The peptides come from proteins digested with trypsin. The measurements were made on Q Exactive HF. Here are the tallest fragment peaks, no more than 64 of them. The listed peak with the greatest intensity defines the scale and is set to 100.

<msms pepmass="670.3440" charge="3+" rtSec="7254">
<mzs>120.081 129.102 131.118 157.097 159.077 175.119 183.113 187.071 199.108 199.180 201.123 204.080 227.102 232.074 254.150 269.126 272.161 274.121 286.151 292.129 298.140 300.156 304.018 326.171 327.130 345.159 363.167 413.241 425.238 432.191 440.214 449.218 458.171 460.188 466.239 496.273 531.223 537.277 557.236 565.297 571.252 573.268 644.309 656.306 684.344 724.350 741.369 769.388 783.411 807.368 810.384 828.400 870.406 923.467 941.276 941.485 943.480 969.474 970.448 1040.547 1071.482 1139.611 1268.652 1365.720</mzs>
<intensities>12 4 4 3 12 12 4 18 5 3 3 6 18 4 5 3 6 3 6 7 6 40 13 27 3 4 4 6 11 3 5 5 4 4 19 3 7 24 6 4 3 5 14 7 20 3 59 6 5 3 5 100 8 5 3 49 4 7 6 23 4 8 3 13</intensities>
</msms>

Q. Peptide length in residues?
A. 18 residues in total.

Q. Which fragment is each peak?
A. 175.119 [y1 +R], 466.239 [y3 +YQ], 537.277 [y4 +A], 684.344 [y5 +F], 828.400 [y7 +SG], 941.485 [y8 +L], 1040.547 [y9 +V], 1139.611 [y10 +V], 1365.720 [y12 +PE], 187.071 [b2 +DA], 300.156 [b3 +I], 413.241 [b4 +I], 573.268 [b5 +C(+57.02)], 644.309 [b6 +A], 741.369 [b7 +P], 870.406 [b8 +E], 969.474 [b9 +V], 1268.652 [b12 +VLS], 286.151 [y2-NH3], 449.218 [y3-NH3], 724.350 [y6-NH3], 810.384 [y7-H2O], 923.467 [y8-H2O], 159.077 [a2], 272.161 [a3], 183.113 [LS-H2O internal], 199.108 [PE-CO internal], 201.123 [LS internal], 204.080 [C(+57.02)A-CO internal], 227.102 [PE internal], 232.074 [C(+57.02)A internal], 274.121 [IC(+57.02) internal], 292.129 [YQ internal], 298.140 [APE internal], 326.171 [PEV internal], 345.159 [IC(+57.02)A internal], 363.167 [AYQ internal], 425.238 [PEVV internal], 458.171 [C(+57.02)APE internal], 120.081 [immonium F]

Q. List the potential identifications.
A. DAIIC(+57.02)APEVVLSGFAYQR (0.99)

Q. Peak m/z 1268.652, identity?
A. It is b12 at m/z 1268.652: the first 12 residues (DAIICAPEVVLS), charge 1+.